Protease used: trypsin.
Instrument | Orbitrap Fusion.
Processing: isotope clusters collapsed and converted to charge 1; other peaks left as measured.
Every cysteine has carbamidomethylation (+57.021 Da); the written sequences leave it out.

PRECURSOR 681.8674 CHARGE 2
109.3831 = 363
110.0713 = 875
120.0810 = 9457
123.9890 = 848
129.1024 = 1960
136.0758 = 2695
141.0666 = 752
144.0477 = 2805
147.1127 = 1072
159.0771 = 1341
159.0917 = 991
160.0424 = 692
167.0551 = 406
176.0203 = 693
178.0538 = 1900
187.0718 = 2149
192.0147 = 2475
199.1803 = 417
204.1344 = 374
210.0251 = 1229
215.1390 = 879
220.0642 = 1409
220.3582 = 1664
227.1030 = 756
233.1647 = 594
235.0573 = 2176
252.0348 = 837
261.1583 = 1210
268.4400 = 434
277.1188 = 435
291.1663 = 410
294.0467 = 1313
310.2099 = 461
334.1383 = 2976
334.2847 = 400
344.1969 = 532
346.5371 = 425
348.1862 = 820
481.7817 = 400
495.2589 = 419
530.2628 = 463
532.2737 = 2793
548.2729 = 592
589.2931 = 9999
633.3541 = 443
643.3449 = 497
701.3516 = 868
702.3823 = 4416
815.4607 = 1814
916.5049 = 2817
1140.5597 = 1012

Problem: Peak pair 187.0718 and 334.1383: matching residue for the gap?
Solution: The residue mass of phenylalanine (F) is 147.0684, which matches the gap of 147.0665.

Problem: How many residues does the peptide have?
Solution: The peptide has 14 residues.

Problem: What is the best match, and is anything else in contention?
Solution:
* GEFLTLLGPSGSGK (almost certain)

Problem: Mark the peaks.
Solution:
ion	m/z
y7	589.2931
imm F	120.0810
y8	702.3823
b3	334.1383
y10	916.5049
y6	532.2737
b2	187.0718
y1-H2O	129.1024
y9	815.4607
a2	159.0771
internal FL	261.1583
y1	147.1127
internal LT	215.1390
y4	348.1862
internal FL-CO	233.1647
b5	548.2729
b6-H2O	643.3449
b5-H2O	530.2628
internal EF	277.1188
y3	291.1663
y2	204.1344

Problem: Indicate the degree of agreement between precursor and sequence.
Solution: The calculated m/z equals 681.8668; accordingly, the error equals +0.9 ppm.

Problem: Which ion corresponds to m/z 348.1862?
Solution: You are looking at y4 at m/z 348.1862, which corresponds to the last 4 residues (GSGK), charge 1+.